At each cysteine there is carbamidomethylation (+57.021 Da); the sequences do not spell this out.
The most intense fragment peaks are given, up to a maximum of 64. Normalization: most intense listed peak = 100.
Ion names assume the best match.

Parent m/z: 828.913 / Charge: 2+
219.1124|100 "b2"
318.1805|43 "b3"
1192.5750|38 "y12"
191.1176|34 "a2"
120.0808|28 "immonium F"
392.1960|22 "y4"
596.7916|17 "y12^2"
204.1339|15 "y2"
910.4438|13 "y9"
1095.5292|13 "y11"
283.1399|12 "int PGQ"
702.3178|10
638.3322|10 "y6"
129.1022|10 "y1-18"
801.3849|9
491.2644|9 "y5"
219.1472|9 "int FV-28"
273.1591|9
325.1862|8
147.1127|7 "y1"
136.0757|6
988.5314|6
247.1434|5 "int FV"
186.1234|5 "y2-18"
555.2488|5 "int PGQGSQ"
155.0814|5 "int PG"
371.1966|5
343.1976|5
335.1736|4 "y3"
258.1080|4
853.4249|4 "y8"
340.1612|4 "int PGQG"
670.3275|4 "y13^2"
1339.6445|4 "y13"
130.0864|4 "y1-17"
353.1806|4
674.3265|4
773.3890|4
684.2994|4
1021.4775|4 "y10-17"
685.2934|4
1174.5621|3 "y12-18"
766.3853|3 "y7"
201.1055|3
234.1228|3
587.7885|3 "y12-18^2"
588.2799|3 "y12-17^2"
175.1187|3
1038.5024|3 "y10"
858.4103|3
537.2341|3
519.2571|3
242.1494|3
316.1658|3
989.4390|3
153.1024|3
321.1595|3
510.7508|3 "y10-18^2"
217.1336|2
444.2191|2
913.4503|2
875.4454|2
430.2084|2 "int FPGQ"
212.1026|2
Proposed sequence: AFVFPGQGSQFVGMGK, 99%
PTMs: none | Monoisotopic mass: 1655.8130 Da | Share of listed intensity explained: 78% | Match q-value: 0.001 | Precursor neutral mass: 1655.811 Da | Residues the ladder does not order: A1-F2

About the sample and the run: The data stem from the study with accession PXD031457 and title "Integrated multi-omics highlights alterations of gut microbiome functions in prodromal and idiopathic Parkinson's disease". Conditions of this sample: organism: human gut metagenome; material: feces. Digestion: trypsin. What were the spectra measured on? Q Exactive HF.